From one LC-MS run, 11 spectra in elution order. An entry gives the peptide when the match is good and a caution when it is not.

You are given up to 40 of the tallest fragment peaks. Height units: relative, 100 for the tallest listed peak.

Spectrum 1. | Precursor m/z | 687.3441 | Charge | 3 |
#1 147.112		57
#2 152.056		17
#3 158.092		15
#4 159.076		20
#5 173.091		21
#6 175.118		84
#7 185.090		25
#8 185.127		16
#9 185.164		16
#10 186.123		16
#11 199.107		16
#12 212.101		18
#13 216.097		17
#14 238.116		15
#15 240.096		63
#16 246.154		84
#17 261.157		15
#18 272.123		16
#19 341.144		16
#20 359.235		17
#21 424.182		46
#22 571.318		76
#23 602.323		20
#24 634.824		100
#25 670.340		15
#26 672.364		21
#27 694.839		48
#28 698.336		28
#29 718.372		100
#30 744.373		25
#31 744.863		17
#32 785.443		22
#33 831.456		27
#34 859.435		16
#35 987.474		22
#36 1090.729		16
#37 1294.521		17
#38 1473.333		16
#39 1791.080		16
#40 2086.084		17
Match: EQTTIVTDGKQQEAID(cam)AR, probability 35%; alternatively another sequence or form, probability 65%
Fragment matches:
#1 147.112		57 (unknown)
#2 152.056		17 (unknown)
#3 158.092		15 (y(1)-NH3)
#4 159.076		20 (unknown)
#5 173.091		21 (unknown)
#6 175.118		84 (y(1))
#7 185.090		25 (unknown)
#8 185.127		16 (unknown)
#9 185.164		16 (unknown)
#10 186.123		16 (unknown)
#11 199.107		16 (unknown)
#12 212.101		18 (unknown)
#13 216.097		17 (unknown)
#14 238.116		15 (unknown)
#15 240.096		63 (b(2)-H2O)
#16 246.154		84 (y(2))
#17 261.157		15 (unknown)
#18 272.123		16 (unknown)
#19 341.144		16 (b(3)-H2O)
#20 359.235		17 (unknown)
#21 424.182		46 (unknown)
#22 571.318		76 (unknown)
#23 602.323		20 (y(5))
#24 634.824		100 (unknown)
#25 670.340		15 (unknown)
#26 672.364		21 (b(6))
#27 694.839		48 (y(12)²⁺)
#28 698.336		28 (unknown)
#29 718.372		100 (unknown)
#30 744.373		25 (y(13)²⁺)
#31 744.863		17 (unknown)
#32 785.443		22 (unknown)
#33 831.456		27 (unknown)
#34 859.435		16 (y(7))
#35 987.474		22 (y(8))
#36 1090.729		16 (unknown)
#37 1294.521		17 (unknown)
#38 1473.333		16 (unknown)
#39 1791.080		16 (unknown)
#40 2086.084		17 (unknown)

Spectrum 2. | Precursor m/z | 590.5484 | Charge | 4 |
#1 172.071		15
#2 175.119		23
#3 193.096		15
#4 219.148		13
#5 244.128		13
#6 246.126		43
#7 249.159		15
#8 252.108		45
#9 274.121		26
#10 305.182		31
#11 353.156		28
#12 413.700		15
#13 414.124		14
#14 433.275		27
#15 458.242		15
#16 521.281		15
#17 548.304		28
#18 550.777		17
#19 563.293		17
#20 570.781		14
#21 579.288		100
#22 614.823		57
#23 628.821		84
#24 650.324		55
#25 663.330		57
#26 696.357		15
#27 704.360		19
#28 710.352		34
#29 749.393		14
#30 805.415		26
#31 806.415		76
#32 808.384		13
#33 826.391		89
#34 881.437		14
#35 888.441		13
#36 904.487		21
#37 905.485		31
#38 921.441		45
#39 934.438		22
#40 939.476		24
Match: HNTPIITHGEGVYLYDDKGTK as its M+1 isotope, probability 99%
Theoretical neutral mass: 2357.1652 Da | Cleavages seen: 12 of 20 | Order not fixed by the main ion series: H1-N2, P4-I5, I6-E10, G19-K21
Fragment matches:
#1 172.071		15 (unknown)
#2 175.119		23 (unknown)
#3 193.096		15 (unknown)
#4 219.148		13 (unknown)
#5 244.128		13 (int DK)
#6 246.126		43 (unknown)
#7 249.159		15 (unknown)
#8 252.108		45 (b(2))
#9 274.121		26 (unknown)
#10 305.182		31 (y(3))
#11 353.156		28 (b(3))
#12 413.700		15 (y(7)²⁺)
#13 414.124		14 (unknown)
#14 433.275		27 (y(4))
#15 458.242		15 (unknown)
#16 521.281		15 (unknown)
#17 548.304		28 (y(5))
#18 550.777		17 (b(10)²⁺)
#19 563.293		17 (b(5))
#20 570.781		14 (unknown)
#21 579.288		100 (b(11)²⁺)
#22 614.823		57 (unknown)
#23 628.821		84 (b(12)²⁺)
#24 650.324		55 (unknown)
#25 663.330		57 (y(6))
#26 696.357		15 (unknown)
#27 704.360		19 (unknown)
#28 710.352		34 (b(13)²⁺)
#29 749.393		14 (unknown)
#30 805.415		26 (unknown)
#31 806.415		76 (unknown)
#32 808.384		13 (y(7)-H2O)
#33 826.391		89 (y(7))
#34 881.437		14 (unknown)
#35 888.441		13 (unknown)
#36 904.487		21 (unknown)
#37 905.485		31 (unknown)
#38 921.441		45 (unknown)
#39 934.438		22 (unknown)
#40 939.476		24 (y(8))

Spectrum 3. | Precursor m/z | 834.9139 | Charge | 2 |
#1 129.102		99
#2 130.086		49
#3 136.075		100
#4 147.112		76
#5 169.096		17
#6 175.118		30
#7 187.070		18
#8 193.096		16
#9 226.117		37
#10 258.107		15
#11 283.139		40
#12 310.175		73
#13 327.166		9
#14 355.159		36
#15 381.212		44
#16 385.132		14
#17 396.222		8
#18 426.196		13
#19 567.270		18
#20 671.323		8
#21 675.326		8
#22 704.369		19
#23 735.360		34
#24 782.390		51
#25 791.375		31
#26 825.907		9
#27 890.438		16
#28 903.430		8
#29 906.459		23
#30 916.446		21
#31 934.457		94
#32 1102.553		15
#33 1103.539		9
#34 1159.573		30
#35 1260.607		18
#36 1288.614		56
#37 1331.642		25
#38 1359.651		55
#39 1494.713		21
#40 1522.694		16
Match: RLFTE(cam)ETPAGEAYK, probability 55%; alternatively (cam)-RLFTEETPAGEAYK, probability 5%; alternatively another sequence or form, probability 40%
Fragment matches for the first candidate:
#1 129.102		99 (y(1)-H2O)
#2 130.086		49 (y(1)-NH3)
#3 136.075		100 (Imm-Y)
#4 147.112		76 (y(1))
#5 169.096		17 (int PA)
#6 175.118		30 (unknown)
#7 187.070		18 (int GE)
#8 193.096		16 (unknown)
#9 226.117		37 (int PAG)
#10 258.107		15 (int AGE)
#11 283.139		40 (unknown)
#12 310.175		73 (y(2))
#13 327.166		9 (int TPAG)
#14 355.159		36 (int PAGE)
#15 381.212		44 (y(3))
#16 385.132		14 (unknown)
#17 396.222		8 (unknown)
#18 426.196		13 (int PAGEA)
#19 567.270		18 (y(5))
#20 671.323		8 (b(12)-H2O²⁺)
#21 675.326		8 (unknown)
#22 704.369		19 (b(5))
#23 735.360		34 (y(7))
#24 782.390		51 (unknown)
#25 791.375		31 (unknown)
#26 825.907		9 (p-H2O²⁺)
#27 890.438		16 (unknown)
#28 903.430		8 (unknown)
#29 906.459		23 (a(7))
#30 916.446		21 (b(7)-H2O)
#31 934.457		94 (b(7))
#32 1102.553		15 (b(9))
#33 1103.539		9 (unknown)
#34 1159.573		30 (b(10))
#35 1260.607		18 (a(11))
#36 1288.614		56 (b(11))
#37 1331.642		25 (unknown)
#38 1359.651		55 (b(12))
#39 1494.713		21 (y(13)-H2O)
#40 1522.694		16 (b(13))

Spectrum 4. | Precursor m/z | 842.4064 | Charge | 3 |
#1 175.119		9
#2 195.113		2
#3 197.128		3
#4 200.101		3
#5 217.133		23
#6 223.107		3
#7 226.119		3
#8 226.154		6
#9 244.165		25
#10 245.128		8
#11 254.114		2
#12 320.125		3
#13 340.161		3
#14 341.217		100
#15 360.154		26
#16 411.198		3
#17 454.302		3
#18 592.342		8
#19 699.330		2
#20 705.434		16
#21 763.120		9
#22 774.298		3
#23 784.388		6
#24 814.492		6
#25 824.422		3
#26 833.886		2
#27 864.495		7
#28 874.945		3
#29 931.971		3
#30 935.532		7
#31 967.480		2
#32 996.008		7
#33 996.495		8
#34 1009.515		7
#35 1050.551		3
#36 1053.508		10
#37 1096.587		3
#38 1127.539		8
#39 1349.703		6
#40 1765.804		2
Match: SSPFDGANGDVQGNKDAPNQALPPK as its M+1 isotope, probability 98%
Theoretical neutral mass: 2523.1990 Da | Cleavages seen: 12 of 24 | Order not fixed by the main ion series: S1-F4, G9-Q12, G13-K15, P18-A21, P24-K25
Fragment matches:
#1 175.119		9 (unknown)
#2 195.113		2 (int PP)
#3 197.128		3 (unknown)
#4 200.101		3 (int QA)
#5 217.133		23 (int PF-CO)
#6 223.107		3 (unknown)
#7 226.119		3 (unknown)
#8 226.154		6 (y(2)-H2O)
#9 244.165		25 (y(2))
#10 245.128		8 (int PF)
#11 254.114		2 (b(3)-H2O)
#12 320.125		3 (int FDG)
#13 340.161		3 (int PNQ)
#14 341.217		100 (y(3))
#15 360.154		26 (int PFD)
#16 411.198		3 (int APNQ)
#17 454.302		3 (y(4))
#18 592.342		8 (unknown)
#19 699.330		2 (unknown)
#20 705.434		16 (unknown)
#21 763.120		9 (unknown)
#22 774.298		3 (unknown)
#23 784.388		6 (unknown)
#24 814.492		6 (unknown)
#25 824.422		3 (unknown)
#26 833.886		2 (unknown)
#27 864.495		7 (y(8))
#28 874.945		3 (y(17)²⁺)
#29 931.971		3 (y(18)²⁺)
#30 935.532		7 (y(9))
#31 967.480		2 (y(19)²⁺)
#32 996.008		7 (y(20)²⁺)
#33 996.495		8 (unknown)
#34 1009.515		7 (unknown)
#35 1050.551		3 (y(10))
#36 1053.508		10 (y(21)²⁺)
#37 1096.587		3 (unknown)
#38 1127.539		8 (unknown)
#39 1349.703		6 (y(13))
#40 1765.804		2 (unknown)

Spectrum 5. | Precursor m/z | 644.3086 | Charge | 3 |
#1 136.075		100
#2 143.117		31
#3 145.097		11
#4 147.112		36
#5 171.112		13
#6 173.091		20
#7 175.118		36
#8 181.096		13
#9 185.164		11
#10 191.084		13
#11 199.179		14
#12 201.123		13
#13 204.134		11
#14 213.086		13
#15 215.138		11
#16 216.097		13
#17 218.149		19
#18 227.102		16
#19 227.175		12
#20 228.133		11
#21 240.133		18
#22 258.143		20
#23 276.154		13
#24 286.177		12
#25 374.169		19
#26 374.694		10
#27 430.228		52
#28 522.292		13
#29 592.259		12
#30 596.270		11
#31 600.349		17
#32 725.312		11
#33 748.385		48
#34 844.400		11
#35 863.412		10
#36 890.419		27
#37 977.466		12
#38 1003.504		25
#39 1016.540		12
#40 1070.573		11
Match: (fo)-FYKEETKNDPEFVEK, probability 85%; alternatively another sequence or form, probability 15%
Theoretical neutral mass: 1929.8996 Da | Cleavages seen: 7 of 14 | Order not fixed by the main ion series: F1-E4, T6-N8, P10-E11, F12-V13
Fragment matches:
#1 136.075		100 (Imm-Y)
#2 143.117		31 (unknown)
#3 145.097		11 (unknown)
#4 147.112		36 (y(1))
#5 171.112		13 (unknown)
#6 173.091		20 (unknown)
#7 175.118		36 (unknown)
#8 181.096		13 (unknown)
#9 185.164		11 (unknown)
#10 191.084		13 (unknown)
#11 199.179		14 (unknown)
#12 201.123		13 (unknown)
#13 204.134		11 (unknown)
#14 213.086		13 (unknown)
#15 215.138		11 (unknown)
#16 216.097		13 (unknown)
#17 218.149		19 (unknown)
#18 227.102		16 (unknown)
#19 227.175		12 (unknown)
#20 228.133		11 (unknown)
#21 240.133		18 (unknown)
#22 258.143		20 (y(2)-H2O)
#23 276.154		13 (y(2))
#24 286.177		12 (unknown)
#25 374.169		19 (int PEF)
#26 374.694		10 (y(6)²⁺)
#27 430.228		52 (unknown)
#28 522.292		13 (y(4))
#29 592.259		12 (b(9)²⁺)
#30 596.270		11 (b(4))
#31 600.349		17 (unknown)
#32 725.312		11 (b(5))
#33 748.385		48 (y(6))
#34 844.400		11 (unknown)
#35 863.412		10 (y(7))
#36 890.419		27 (unknown)
#37 977.466		12 (unknown)
#38 1003.504		25 (unknown)
#39 1016.540		12 (unknown)
#40 1070.573		11 (unknown)

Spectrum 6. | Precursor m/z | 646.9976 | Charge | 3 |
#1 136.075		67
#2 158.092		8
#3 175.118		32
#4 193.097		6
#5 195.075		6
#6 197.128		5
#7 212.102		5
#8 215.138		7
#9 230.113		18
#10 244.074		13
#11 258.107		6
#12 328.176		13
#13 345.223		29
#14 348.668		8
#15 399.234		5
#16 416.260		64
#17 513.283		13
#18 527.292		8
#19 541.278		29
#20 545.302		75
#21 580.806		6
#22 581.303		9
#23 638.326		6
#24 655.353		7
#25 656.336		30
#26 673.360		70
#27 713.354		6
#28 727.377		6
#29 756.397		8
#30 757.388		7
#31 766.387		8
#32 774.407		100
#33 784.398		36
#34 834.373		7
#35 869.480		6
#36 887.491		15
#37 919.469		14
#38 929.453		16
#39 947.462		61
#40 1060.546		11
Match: (cam)-IC(cam)M(ox)LAVAGYLTQEAGIR, probability 30%; alternatively another sequence or form, probability 70%
Fragment matches:
#1 136.075		67 (Imm-Y)
#2 158.092		8 (y(1)-NH3)
#3 175.118		32 (y(1))
#4 193.097		6 (unknown)
#5 195.075		6 (unknown)
#6 197.128		5 (int LT-H2O)
#7 212.102		5 (int TQ-H2O)
#8 215.138		7 (int LT)
#9 230.113		18 (int TQ)
#10 244.074		13 (unknown)
#11 258.107		6 (int QE)
#12 328.176		13 (y(6)-H2O²⁺)
#13 345.223		29 (y(3))
#14 348.668		8 (unknown)
#15 399.234		5 (y(4)-NH3)
#16 416.260		64 (y(4))
#17 513.283		13 (unknown)
#18 527.292		8 (y(5)-H2O)
#19 541.278		29 (unknown)
#20 545.302		75 (y(5))
#21 580.806		6 (y(11)-H2O²⁺)
#22 581.303		9 (unknown)
#23 638.326		6 (unknown)
#24 655.353		7 (y(6)-H2O)
#25 656.336		30 (y(6)-NH3)
#26 673.360		70 (y(6))
#27 713.354		6 (unknown)
#28 727.377		6 (unknown)
#29 756.397		8 (y(7)-H2O)
#30 757.388		7 (y(7)-NH3)
#31 766.387		8 (unknown)
#32 774.407		100 (y(7))
#33 784.398		36 (unknown)
#34 834.373		7 (unknown)
#35 869.480		6 (y(8)-H2O)
#36 887.491		15 (y(8))
#37 919.469		14 (unknown)
#38 929.453		16 (unknown)
#39 947.462		61 (unknown)
#40 1060.546		11 (unknown)

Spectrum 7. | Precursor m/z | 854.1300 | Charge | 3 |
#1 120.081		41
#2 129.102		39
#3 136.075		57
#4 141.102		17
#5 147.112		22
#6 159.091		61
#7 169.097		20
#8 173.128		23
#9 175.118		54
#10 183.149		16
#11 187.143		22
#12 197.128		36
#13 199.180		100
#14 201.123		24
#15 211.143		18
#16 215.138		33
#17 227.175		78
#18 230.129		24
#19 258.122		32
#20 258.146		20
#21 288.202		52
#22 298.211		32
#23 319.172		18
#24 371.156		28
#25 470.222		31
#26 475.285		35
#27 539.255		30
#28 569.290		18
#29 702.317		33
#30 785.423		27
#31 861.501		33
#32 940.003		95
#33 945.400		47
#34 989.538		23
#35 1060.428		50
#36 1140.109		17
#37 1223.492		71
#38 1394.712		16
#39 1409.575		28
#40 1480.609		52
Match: IPASDVVPGDVVVLGTGDRVPGD(cam)IR, probability 15%; alternatively IPASDVVPGDVVVLGTGD(cam)RVPGDIR, probability 10%; alternatively IPASDVVPGD(cam)VVVLGTGDRVPGDIR, probability 10%; alternatively another sequence or form, probability 65%
Fragment matches for the first candidate:
#1 120.081		41 (unknown)
#2 129.102		39 (unknown)
#3 136.075		57 (unknown)
#4 141.102		17 (unknown)
#5 147.112		22 (unknown)
#6 159.091		61 (unknown)
#7 169.097		20 (unknown)
#8 173.128		23 (unknown)
#9 175.118		54 (y(1))
#10 183.149		16 (a(2))
#11 187.143		22 (unknown)
#12 197.128		36 (unknown)
#13 199.180		100 (unknown)
#14 201.123		24 (unknown)
#15 211.143		18 (b(2))
#16 215.138		33 (unknown)
#17 227.175		78 (unknown)
#18 230.129		24 (unknown)
#19 258.122		32 (unknown)
#20 258.146		20 (unknown)
#21 288.202		52 (y(2))
#22 298.211		32 (unknown)
#23 319.172		18 (unknown)
#24 371.156		28 (unknown)
#25 470.222		31 (unknown)
#26 475.285		35 (unknown)
#27 539.255		30 (unknown)
#28 569.290		18 (unknown)
#29 702.317		33 (unknown)
#30 785.423		27 (unknown)
#31 861.501		33 (unknown)
#32 940.003		95 (y(18)²⁺)
#33 945.400		47 (unknown)
#34 989.538		23 (y(19)²⁺)
#35 1060.428		50 (unknown)
#36 1140.109		17 (y(22)²⁺)
#37 1223.492		71 (unknown)
#38 1394.712		16 (unknown)
#39 1409.575		28 (unknown)
#40 1480.609		52 (unknown)

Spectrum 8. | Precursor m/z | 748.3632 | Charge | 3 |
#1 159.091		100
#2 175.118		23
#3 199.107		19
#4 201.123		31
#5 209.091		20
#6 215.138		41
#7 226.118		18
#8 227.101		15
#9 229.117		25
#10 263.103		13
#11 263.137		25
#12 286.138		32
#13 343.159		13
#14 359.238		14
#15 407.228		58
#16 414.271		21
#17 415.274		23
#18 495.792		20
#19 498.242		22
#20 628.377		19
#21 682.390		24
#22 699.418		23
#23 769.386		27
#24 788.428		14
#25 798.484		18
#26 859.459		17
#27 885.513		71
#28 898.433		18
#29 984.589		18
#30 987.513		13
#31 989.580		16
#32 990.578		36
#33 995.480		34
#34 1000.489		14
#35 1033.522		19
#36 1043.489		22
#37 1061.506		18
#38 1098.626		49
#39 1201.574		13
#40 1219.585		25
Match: ELWYREPSWPEGSFAPYK as its M+1 isotope, probability 90%
Theoretical neutral mass: 2241.0531 Da | Cleavages seen: 5 of 17 | Order not fixed by the main ion series: E1-S8, G12-A15, P16-K18
Fragment matches:
#1 159.091		100 (Imm-W)
#2 175.118		23 (unknown)
#3 199.107		19 (unknown)
#4 201.123		31 (unknown)
#5 209.091		20 (unknown)
#6 215.138		41 (a(2))
#7 226.118		18 (unknown)
#8 227.101		15 (unknown)
#9 229.117		25 (unknown)
#10 263.103		13 (unknown)
#11 263.137		25 (unknown)
#12 286.138		32 (unknown)
#13 343.159		13 (unknown)
#14 359.238		14 (unknown)
#15 407.228		58 (y(3))
#16 414.271		21 (unknown)
#17 415.274		23 (unknown)
#18 495.792		20 (unknown)
#19 498.242		22 (y(9)²⁺)
#20 628.377		19 (unknown)
#21 682.390		24 (unknown)
#22 699.418		23 (unknown)
#23 769.386		27 (y(7))
#24 788.428		14 (unknown)
#25 798.484		18 (unknown)
#26 859.459		17 (unknown)
#27 885.513		71 (unknown)
#28 898.433		18 (y(8))
#29 984.589		18 (unknown)
#30 987.513		13 (unknown)
#31 989.580		16 (unknown)
#32 990.578		36 (unknown)
#33 995.480		34 (y(9))
#34 1000.489		14 (unknown)
#35 1033.522		19 (unknown)
#36 1043.489		22 (b(8)-H2O)
#37 1061.506		18 (b(8))
#38 1098.626		49 (unknown)
#39 1201.574		13 (unknown)
#40 1219.585		25 (unknown)

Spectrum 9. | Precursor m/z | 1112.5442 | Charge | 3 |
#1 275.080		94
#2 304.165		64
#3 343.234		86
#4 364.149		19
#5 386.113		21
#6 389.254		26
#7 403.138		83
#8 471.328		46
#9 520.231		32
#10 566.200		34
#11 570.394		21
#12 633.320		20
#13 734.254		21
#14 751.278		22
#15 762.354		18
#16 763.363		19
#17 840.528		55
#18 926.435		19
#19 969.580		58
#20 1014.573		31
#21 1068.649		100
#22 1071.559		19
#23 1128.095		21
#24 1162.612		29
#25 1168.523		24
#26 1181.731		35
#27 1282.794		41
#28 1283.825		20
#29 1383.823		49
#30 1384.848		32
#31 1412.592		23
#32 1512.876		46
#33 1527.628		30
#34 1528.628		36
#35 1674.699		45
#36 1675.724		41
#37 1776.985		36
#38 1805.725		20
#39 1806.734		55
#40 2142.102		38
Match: NC(cam)QYNADTIISDYTYETTIVEGNVVKPVK as its M+1 isotope, probability 99%
Theoretical neutral mass: 3333.6075 Da | Cleavages seen: 17 of 28 | Order not fixed by the main ion series: N1-C2, N5-A6, D7-I9, S11-Y13, T14-Y15, G22-V24, P27-K29
Fragment matches:
#1 275.080		94 (b(2))
#2 304.165		64 (unknown)
#3 343.234		86 (y(3))
#4 364.149		19 (unknown)
#5 386.113		21 (b(3)-NH3)
#6 389.254		26 (unknown)
#7 403.138		83 (b(3))
#8 471.328		46 (y(4))
#9 520.231		32 (unknown)
#10 566.200		34 (b(4))
#11 570.394		21 (y(5))
#12 633.320		20 (unknown)
#13 734.254		21 (b(6)-NH3)
#14 751.278		22 (b(6))
#15 762.354		18 (unknown)
#16 763.363		19 (unknown)
#17 840.528		55 (y(8))
#18 926.435		19 (unknown)
#19 969.580		58 (y(9))
#20 1014.573		31 (unknown)
#21 1068.649		100 (y(10))
#22 1071.559		19 (y(19)²⁺)
#23 1128.095		21 (y(20)²⁺)
#24 1162.612		29 (unknown)
#25 1168.523		24 (unknown)
#26 1181.731		35 (y(11))
#27 1282.794		41 (y(12))
#28 1283.825		20 (unknown)
#29 1383.823		49 (y(13))
#30 1384.848		32 (unknown)
#31 1412.592		23 (unknown)
#32 1512.876		46 (y(14))
#33 1527.628		30 (unknown)
#34 1528.628		36 (unknown)
#35 1674.699		45 (unknown)
#36 1675.724		41 (unknown)
#37 1776.985		36 (y(16))
#38 1805.725		20 (b(15)-NH3)
#39 1806.734		55 (b(15)-NH3 iso1)
#40 2142.102		38 (y(19))

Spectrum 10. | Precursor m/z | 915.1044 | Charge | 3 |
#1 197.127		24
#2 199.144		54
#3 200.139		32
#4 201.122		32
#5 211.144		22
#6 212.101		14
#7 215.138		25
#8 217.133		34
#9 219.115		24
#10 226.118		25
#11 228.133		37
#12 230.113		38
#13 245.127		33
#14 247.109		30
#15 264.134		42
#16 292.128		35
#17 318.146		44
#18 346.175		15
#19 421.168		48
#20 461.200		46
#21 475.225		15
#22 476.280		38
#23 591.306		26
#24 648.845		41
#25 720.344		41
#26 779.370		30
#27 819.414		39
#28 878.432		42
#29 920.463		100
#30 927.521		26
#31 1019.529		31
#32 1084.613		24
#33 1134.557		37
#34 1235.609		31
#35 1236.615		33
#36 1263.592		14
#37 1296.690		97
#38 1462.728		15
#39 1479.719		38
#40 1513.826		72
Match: VVVFQGC(cam)EGDATPFTDVTVEDISTR as its M+1 isotope, probability 90%
Theoretical neutral mass: 2741.2854 Da | Cleavages seen: 10 of 24 | Order not fixed by the main ion series: V3-T12, P13-F14, I22-R25
Fragment matches:
#1 197.127		24 (unknown)
#2 199.144		54 (b(2))
#3 200.139		32 (unknown)
#4 201.122		32 (unknown)
#5 211.144		22 (unknown)
#6 212.101		14 (unknown)
#7 215.138		25 (unknown)
#8 217.133		34 (unknown)
#9 219.115		24 (unknown)
#10 226.118		25 (unknown)
#11 228.133		37 (unknown)
#12 230.113		38 (unknown)
#13 245.127		33 (unknown)
#14 247.109		30 (unknown)
#15 264.134		42 (unknown)
#16 292.128		35 (unknown)
#17 318.146		44 (unknown)
#18 346.175		15 (int TPF)
#19 421.168		48 (unknown)
#20 461.200		46 (int PFTD)
#21 475.225		15 (unknown)
#22 476.280		38 (y(4))
#23 591.306		26 (y(5))
#24 648.845		41 (unknown)
#25 720.344		41 (y(6))
#26 779.370		30 (unknown)
#27 819.414		39 (y(7))
#28 878.432		42 (unknown)
#29 920.463		100 (y(8))
#30 927.521		26 (unknown)
#31 1019.529		31 (y(9))
#32 1084.613		24 (unknown)
#33 1134.557		37 (y(10))
#34 1235.609		31 (y(11))
#35 1236.615		33 (y(11) iso1)
#36 1263.592		14 (unknown)
#37 1296.690		97 (unknown)
#38 1462.728		15 (unknown)
#39 1479.719		38 (y(13))
#40 1513.826		72 (unknown)

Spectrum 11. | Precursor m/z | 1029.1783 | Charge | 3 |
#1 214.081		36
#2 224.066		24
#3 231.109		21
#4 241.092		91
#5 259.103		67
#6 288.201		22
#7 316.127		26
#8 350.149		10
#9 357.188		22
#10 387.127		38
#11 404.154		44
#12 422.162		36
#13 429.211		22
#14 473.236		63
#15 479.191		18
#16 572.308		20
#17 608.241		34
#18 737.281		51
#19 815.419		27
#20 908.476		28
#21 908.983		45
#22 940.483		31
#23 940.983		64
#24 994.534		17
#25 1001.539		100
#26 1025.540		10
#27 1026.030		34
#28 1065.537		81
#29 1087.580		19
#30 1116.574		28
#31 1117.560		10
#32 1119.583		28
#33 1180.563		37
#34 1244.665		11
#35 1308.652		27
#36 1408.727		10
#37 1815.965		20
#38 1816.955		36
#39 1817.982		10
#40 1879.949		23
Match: (cam)-NSYWELWGLPLFDVKDPASVM(ox)FELR, probability 40%; alternatively another sequence or form, probability 60%
Fragment matches:
#1 214.081		36 (unknown)
#2 224.066		24 (unknown)
#3 231.109		21 (a(2))
#4 241.092		91 (b(2)-H2O)
#5 259.103		67 (b(2))
#6 288.201		22 (y(2))
#7 316.127		26 (int WE)
#8 350.149		10 (int YW)
#9 357.188		22 (int LWG)
#10 387.127		38 (unknown)
#11 404.154		44 (b(3)-H2O)
#12 422.162		36 (b(3))
#13 429.211		22 (int WEL)
#14 473.236		63 (int PLFD)
#15 479.191		18 (int YWE)
#16 572.308		20 (int PLFDV)
#17 608.241		34 (b(4))
#18 737.281		51 (b(5))
#19 815.419		27 (unknown)
#20 908.476		28 (y(16)-CH4SO²⁺)
#21 908.983		45 (y(16)-CH4SO²⁺ iso1)
#22 940.483		31 (y(16)²⁺)
#23 940.983		64 (y(16)²⁺ iso1)
#24 994.534		17 (unknown)
#25 1001.539		100 (y(9)-CH4SO)
#26 1025.540		10 (y(18)²⁺)
#27 1026.030		34 (unknown)
#28 1065.537		81 (y(9))
#29 1087.580		19 (unknown)
#30 1116.574		28 (unknown)
#31 1117.560		10 (unknown)
#32 1119.583		28 (unknown)
#33 1180.563		37 (y(10))
#34 1244.665		11 (unknown)
#35 1308.652		27 (y(11))
#36 1408.727		10 (unknown)
#37 1815.965		20 (unknown)
#38 1816.955		36 (unknown)
#39 1817.982		10 (unknown)
#40 1879.949		23 (y(16))

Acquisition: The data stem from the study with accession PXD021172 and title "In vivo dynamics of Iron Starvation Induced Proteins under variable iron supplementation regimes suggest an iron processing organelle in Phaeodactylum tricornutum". The sample was sourced from Phaeodactylum tricornutum. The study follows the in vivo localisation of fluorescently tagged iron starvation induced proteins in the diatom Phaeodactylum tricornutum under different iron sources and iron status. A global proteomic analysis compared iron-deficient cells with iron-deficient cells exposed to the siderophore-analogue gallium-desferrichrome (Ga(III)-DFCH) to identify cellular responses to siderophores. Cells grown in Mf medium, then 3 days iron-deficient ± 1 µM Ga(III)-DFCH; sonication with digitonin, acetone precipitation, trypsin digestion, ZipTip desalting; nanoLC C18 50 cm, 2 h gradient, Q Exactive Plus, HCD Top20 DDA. Conditions of this sample: material: cells. The protease used was trypsin. Mass spectrometer used: Q Exactive Plus.